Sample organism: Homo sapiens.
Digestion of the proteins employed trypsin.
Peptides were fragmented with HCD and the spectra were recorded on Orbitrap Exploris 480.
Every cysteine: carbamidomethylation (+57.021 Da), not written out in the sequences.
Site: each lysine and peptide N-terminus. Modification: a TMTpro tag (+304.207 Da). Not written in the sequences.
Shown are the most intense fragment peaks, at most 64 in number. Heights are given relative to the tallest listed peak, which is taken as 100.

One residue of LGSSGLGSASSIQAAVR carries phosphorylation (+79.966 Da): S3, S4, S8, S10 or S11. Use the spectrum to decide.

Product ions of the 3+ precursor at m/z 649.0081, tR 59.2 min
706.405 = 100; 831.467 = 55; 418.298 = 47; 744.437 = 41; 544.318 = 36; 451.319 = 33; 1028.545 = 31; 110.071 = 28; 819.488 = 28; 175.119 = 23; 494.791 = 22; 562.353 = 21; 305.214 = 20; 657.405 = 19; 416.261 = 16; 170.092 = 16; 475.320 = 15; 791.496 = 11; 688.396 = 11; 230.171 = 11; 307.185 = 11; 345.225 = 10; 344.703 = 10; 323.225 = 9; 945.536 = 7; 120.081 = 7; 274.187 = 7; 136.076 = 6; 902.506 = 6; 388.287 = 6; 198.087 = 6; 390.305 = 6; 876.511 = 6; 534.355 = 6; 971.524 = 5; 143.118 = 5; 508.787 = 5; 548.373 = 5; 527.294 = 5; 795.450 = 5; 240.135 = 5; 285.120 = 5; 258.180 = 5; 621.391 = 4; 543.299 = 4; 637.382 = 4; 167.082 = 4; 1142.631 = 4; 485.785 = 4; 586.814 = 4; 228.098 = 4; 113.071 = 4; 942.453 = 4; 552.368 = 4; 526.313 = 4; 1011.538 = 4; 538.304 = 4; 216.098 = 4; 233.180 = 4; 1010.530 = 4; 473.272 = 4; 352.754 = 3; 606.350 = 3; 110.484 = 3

The site that agrees with y8 at 831.467 and y9 at 902.506 is S8 and not S10. Fits S8, not S11: y7 at 744.437, y8 at 831.467 and y9 at 902.506. It is S8, and not S4, that fits b5 at 706.405, b6 at 819.488 and b7 at 876.511. The modified site is S8, giving LGSSGLGS(ph)ASSIQAAVR.

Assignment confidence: 99%
Ions assigned: y1 at 175.119 | y2 at 274.187 | y3 at 345.225 | y4 at 416.261 | y5 at 544.318 | y6 at 657.405 | y7 at 744.437 | y8 at 831.467 | y9 at 902.506 | b1 at 418.298 | b2 at 475.320 | b3 at 562.353 | b5 at 706.405 | b6 at 819.488 | b7 at 876.511 | y5-NH3 at 527.294 | y10-H3PO4 at 971.524 | y11-H3PO4 at 1028.545 | b5-H2O at 688.396 | b8-H3PO4 at 945.536 | a1 at 390.305 | a3 at 534.355 | a6 at 791.496 | intact tag at 305.214